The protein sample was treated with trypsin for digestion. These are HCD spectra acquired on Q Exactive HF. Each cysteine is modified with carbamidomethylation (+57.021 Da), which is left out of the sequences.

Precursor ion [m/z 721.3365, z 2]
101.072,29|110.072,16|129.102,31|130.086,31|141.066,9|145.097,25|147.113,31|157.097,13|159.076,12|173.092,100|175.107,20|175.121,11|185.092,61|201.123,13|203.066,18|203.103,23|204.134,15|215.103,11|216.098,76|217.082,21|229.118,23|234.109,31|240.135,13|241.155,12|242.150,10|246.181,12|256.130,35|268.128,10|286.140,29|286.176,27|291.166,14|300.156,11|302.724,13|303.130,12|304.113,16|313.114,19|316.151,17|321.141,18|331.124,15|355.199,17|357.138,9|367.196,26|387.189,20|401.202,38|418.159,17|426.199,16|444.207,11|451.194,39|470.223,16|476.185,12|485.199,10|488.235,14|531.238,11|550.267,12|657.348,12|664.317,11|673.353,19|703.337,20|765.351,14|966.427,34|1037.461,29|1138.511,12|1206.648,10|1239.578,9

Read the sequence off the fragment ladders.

With a charge of 2+, the precursor at m/z 721.3365 amounts to 1440.658 Da as a neutral molecule.

y ions in order from the C-terminus, measured from water plus a proton (19.018):
y1 147.113: +128.095 = K
y2 204.134: +57.021 = G
y3 291.166: +87.032 = S
y4 451.194: +160.028 = C(+57.02)
y5 550.267: +99.073 = V
y6 664.317: +114.050 = N
y7 765.351: +101.034 = T
y9 966.427: +201.076 = perhaps N + S (order unknown)
y10 1037.461: +71.034 = A
y11 1138.511: +101.050 = T
y12 1239.578: +101.067 = T
MH+ exceeds the last y ion by 202.09, corresponding to perhaps A + M, or T + T (order unknown)

That gives (202.09 Da)TTA(201.076 Da)TNVCSGK; these steps do not settle the rest.

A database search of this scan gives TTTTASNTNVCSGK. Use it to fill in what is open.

The gap of 202.09 is TT, calculated 202.095.
The gap of 201.076 is SN, calculated 201.075.
Whole peptide: calculated 1440.651 Da, measured 1440.658.

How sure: 0.99
Assigned peaks: 147.113: y1, 204.134: y2, 291.166: y3, 451.194: y4, 550.267: y5, 664.317: y6, 765.351: y7, 966.427: y9, 1037.461: y10, 1138.511: y11, 1239.578: y12, 203.103: b2, 129.102: y1-H2O, 130.086: y1-NH3, 185.092: b2-H2O, 286.140: b3-H2O, 387.189: b4-H2O, 175.107: a2, 303.130: internal SNT